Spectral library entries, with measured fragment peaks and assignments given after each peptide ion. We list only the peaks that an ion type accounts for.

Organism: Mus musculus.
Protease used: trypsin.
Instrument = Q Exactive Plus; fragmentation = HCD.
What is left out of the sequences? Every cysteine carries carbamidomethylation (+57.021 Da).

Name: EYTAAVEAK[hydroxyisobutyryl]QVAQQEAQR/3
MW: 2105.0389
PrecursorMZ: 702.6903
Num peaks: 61
101.0711 83 imm Q
102.0551 40 a1
136.0759 123 imm Y
143.1184 65 internal AV-CO
145.0977 35 internal TA-CO
171.1138 62 internal AV
173.0926 89 internal TA
175.1193 260 y1
200.1039 86 internal AQ
200.1402 50 internal QV-CO
201.1238 42 internal VE-CO
228.1356 49 internal QV
229.1196 57 internal VE
242.1513 28 internal AAV
244.1293 109 internal TAA
265.1189 429 a2
275.1042 119 b2-H2O
293.1129 102 b2
299.1732 45 internal QVA
300.1566 88 internal AVE
303.1762 88 y2
328.1606 36 internal AQQ
329.1470 29 internal QEA
343.1992 159 internal K[hydroxyisobutyryl]Q
371.1891 111 y6-H2O^2+
374.2157 215 y3
376.1508 258 b3-H2O
394.1621 55 b3
414.2353 96 internal AK[hydroxyisobutyryl]Q
415.2221 123 internal EAK[hydroxyisobutyryl]
447.1884 244 b4-H2O
457.2047 30 internal AQQE
503.2595 192 y4
513.3054 28 internal AK[hydroxyisobutyryl]QV
518.2254 173 b5-H2O
525.2648 67 b9^2+
536.2399 81 b5
543.2834 49 internal EAK[hydroxyisobutyryl]Q
613.3115 38 y5-H2O
614.2870 74 y5-NH3
617.2944 91 b6-H2O
631.3197 290 y5
635.3157 44 b6
741.3691 84 y6-H2O
742.3560 124 y6-NH3
746.3367 39 b7-H2O
759.3781 433 y6
764.3458 31 b7
813.3799 70 y7-NH3
817.3814 52 b8-H2O
830.4152 999 y7
835.3911 58 b8
912.4573 60 y8-NH3
929.4834 499 y8
1039.5400 34 y9-H2O
1040.5172 158 y9-NH3
1057.5430 369 y9
1271.6794 63 y10
1342.7177 46 y11
1471.7596 32 y12
1472.7683 36 y12 isotope
Reliability: 0.90

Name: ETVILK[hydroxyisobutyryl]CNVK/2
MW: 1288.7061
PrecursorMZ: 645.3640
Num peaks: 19
102.0548 98 a1
129.1026 598 y1-H2O
130.0866 343 y1-NH3
147.1133 535 y1
203.1024 147 a2
213.0876 756 b2-H2O
231.0983 160 b2
312.1544 465 b3-H2O
330.1679 199 b3
360.2244 123 y3
424.2458 90 y6^2+
441.3093 86 internal ILK[hydroxyisobutyryl]
489.2168 164 internal K[hydroxyisobutyryl]CN
503.2334 105 y4-NH3
520.2542 565 y4
588.2844 110 internal K[hydroxyisobutyryl]CNV
734.3908 921 y5
847.4713 999 y6
960.5563 579 y7
Reliability: 0.90

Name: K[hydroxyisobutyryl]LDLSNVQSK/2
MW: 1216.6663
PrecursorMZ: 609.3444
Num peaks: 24
101.0708 39 imm Q
129.1022 122 y1-H2O
130.0862 76 y1-NH3
147.1131 99 y1
187.1444 462 a1
201.1245 55 internal LS
202.0825 68 internal SN
216.1341 43 y2-H2O
229.1186 65 internal LD
234.1456 136 y2
300.2286 999 a2
301.1512 57 internal SNV
328.2242 71 b2
344.1939 140 y3-H2O
345.1786 99 y3-NH3
362.2043 181 y3
443.2499 308 b3
461.2724 84 y4
575.3211 67 y5
662.3501 199 y6
775.4296 128 y7
873.4299 60 y8-NH3
890.4600 551 y8
1003.5427 201 y9
Reliability: 0.90

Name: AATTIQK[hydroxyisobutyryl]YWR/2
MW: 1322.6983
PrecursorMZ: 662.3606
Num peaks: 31
101.0703 34 imm Q
115.0868 183 a2
136.0760 55 imm Y
143.0821 218 b2
145.0987 18 internal AT-CO
158.0918 14 y1-NH3
173.0923 45 internal AT
175.1216 191 y1
185.0921 243 internal TT-H2O
187.1447 257 internal TI-CO
203.1032 130 internal TT
215.1383 50 internal TI
226.1197 121 b3-H2O
242.1491 29 internal IQ
244.1290 86 b3
315.2044 15 internal QK[hydroxyisobutyryl]-CO
327.1683 260 b4-H2O
343.1971 91 internal QK[hydroxyisobutyryl]
344.1736 99 y2-NH3
345.1821 36 b4
361.1978 221 y2
440.2546 44 b5-H2O
524.2646 214 y3
721.3707 46 y4-NH3
738.3958 426 y4
849.4269 163 y5-NH3
866.4544 999 y5
979.5388 591 y6
1063.5624 32 y7-NH3
1080.5876 384 y7
1181.6365 196 y8
Reliability: 0.90